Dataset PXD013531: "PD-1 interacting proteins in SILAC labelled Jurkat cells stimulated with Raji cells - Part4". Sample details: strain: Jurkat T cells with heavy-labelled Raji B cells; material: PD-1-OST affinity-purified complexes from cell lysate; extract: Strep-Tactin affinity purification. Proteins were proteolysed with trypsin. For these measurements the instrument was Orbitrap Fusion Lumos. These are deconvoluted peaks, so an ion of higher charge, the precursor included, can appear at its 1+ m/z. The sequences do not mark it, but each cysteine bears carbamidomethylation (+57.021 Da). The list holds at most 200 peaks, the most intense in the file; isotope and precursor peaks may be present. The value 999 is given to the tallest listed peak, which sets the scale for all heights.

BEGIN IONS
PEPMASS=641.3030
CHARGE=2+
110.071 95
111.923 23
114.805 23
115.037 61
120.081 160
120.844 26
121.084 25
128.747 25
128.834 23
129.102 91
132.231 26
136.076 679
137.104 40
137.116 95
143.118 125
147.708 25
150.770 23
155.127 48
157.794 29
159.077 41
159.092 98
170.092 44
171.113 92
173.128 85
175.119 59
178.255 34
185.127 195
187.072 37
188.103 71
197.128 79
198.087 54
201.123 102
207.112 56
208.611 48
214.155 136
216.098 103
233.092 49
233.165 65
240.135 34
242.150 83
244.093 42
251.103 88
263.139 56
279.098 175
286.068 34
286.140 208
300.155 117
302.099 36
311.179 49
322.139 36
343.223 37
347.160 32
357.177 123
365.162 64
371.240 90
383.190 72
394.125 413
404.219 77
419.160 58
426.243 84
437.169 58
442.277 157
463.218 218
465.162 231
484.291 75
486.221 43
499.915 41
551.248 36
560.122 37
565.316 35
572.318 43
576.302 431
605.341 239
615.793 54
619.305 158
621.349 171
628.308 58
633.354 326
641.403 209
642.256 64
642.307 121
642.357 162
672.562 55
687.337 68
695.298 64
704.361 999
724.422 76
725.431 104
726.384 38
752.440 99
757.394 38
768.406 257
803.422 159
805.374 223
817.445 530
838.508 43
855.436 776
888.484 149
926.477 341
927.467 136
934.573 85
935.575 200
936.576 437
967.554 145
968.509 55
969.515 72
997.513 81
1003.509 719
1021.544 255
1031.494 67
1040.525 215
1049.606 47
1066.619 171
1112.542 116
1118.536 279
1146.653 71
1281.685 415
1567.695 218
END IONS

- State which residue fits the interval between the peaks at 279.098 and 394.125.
  It works out to 115.027, which fits aspartate (D) (residue mass 115.027).

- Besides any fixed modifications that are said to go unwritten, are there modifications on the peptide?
  Yes. Modification list: a heavy SILAC label on R10.

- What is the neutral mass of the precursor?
  The m/z less the proton mass (1.00728), all multiplied by 2, is 1280.591 Da.

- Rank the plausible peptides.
  YDDAIQLYDR[Label:13C(6)15N(4)] (very high, 99%)

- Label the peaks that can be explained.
  185.127 y1, 300.155 y2, 463.218 y3, 576.302 y4, 704.361 y5, 817.445 y6, 888.484 y7, 1003.509 y8, 1118.536 y9, 279.098 b2, 394.125 b3, 465.162 b4, 687.337 y5-NH3, 251.103 a2, 437.169 a4, 302.099 DDA internal, 136.076 immonium Y

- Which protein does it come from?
  ER membrane protein complex subunit 2 (EMC2, Q15006), residues 103 to 112.

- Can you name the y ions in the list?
  y1, y2, y3, y4, y5, y6, y7, y8 and y9.